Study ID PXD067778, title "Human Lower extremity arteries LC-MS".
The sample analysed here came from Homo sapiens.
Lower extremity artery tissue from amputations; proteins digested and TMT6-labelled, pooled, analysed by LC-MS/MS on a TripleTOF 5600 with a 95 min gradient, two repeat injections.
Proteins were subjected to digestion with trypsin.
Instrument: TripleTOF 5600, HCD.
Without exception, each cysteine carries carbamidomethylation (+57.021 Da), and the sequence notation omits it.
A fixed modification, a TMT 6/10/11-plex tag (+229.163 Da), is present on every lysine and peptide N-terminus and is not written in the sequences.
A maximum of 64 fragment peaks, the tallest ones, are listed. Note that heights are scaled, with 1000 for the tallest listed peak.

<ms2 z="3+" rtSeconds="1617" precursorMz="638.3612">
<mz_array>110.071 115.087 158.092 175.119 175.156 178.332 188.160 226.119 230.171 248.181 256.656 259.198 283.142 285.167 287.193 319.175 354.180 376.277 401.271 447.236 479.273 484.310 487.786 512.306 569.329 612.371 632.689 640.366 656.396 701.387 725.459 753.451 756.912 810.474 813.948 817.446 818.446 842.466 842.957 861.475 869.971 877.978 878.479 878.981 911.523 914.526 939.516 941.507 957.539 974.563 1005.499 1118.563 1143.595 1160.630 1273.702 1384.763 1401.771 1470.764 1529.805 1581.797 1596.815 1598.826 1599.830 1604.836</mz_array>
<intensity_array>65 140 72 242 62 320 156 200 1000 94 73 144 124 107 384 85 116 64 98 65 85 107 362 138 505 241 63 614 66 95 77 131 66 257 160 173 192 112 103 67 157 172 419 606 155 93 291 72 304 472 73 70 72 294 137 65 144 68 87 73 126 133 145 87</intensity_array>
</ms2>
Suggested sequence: GPQGALGEP(+15.99)GKQGSR
Estimated probability: 75%
Other candidates: none found
Peaks accounted for:
m/z 175.119: y1
m/z 319.175: y3
m/z 447.236: y4
m/z 974.563: y7
m/z 487.786: y7++
m/z 1160.630: y9
m/z 1401.771: y12
m/z 701.387: y12++
m/z 813.948: y14++
m/z 287.193: b1
m/z 512.306: b3
m/z 569.329: b4
m/z 640.366: b5
m/z 753.451: b6
m/z 810.474: b7
m/z 939.516: b8
m/z 158.092: y1-NH3
m/z 957.539: y7-NH3
m/z 479.273: y7-NH3++
m/z 1143.595: y9-NH3
m/z 756.912: y13-NH3++
m/z 861.475: b14-NH3++
m/z 259.198: a1
m/z 484.310: a3
m/z 612.371: a5
m/z 725.459: a6
m/z 911.523: a8
m/z 632.689: p-NH3+++
m/z 226.119: internal-PQ
m/z 283.142: internal-PQG
m/z 354.180: internal-PQGA
m/z 656.396: internal-P(+15.99)GKQ
m/z 230.171: cleaved tag